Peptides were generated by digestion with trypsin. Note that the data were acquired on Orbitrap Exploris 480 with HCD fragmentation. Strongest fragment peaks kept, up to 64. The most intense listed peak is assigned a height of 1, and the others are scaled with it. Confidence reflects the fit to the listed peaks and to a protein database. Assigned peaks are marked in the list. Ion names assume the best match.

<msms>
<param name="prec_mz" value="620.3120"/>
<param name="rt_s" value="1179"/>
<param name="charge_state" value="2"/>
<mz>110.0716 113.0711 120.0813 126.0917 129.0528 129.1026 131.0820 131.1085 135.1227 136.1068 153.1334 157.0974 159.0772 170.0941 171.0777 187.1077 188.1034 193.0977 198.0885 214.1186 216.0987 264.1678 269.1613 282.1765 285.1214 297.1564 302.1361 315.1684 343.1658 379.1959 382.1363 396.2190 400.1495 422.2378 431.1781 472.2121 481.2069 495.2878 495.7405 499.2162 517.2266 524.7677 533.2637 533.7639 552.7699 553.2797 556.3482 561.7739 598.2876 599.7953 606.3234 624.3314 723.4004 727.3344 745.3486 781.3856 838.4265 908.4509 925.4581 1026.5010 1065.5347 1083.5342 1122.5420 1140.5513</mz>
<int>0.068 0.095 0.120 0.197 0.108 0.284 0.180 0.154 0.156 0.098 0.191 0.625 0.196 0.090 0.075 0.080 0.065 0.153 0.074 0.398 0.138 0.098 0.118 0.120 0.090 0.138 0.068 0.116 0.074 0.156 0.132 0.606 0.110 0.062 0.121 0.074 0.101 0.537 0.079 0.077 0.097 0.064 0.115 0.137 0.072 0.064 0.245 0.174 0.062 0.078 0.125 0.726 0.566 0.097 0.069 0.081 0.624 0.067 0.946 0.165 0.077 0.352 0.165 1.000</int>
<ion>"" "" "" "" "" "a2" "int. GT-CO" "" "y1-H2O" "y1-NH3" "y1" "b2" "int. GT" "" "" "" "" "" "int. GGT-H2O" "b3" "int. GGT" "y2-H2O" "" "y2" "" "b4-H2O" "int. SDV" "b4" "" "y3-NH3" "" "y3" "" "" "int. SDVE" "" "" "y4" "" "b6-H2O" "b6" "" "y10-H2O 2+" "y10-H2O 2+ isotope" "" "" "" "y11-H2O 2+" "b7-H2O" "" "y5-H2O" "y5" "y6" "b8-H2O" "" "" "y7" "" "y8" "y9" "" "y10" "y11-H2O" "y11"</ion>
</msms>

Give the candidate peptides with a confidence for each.
- VGGTSDVEVNEK[Label:13C(6)] (prob. 99%)

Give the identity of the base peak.
The identity of the m/z 1140.5513 peak is y11: the last 11 residues (GGTSDVEVNEK), charge 1+.

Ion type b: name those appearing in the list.
b2, b3, b4 and b6.

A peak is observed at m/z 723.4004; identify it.
That's y6 at m/z 723.4004, in other words the last 6 residues (VEVNEK), charge 1+.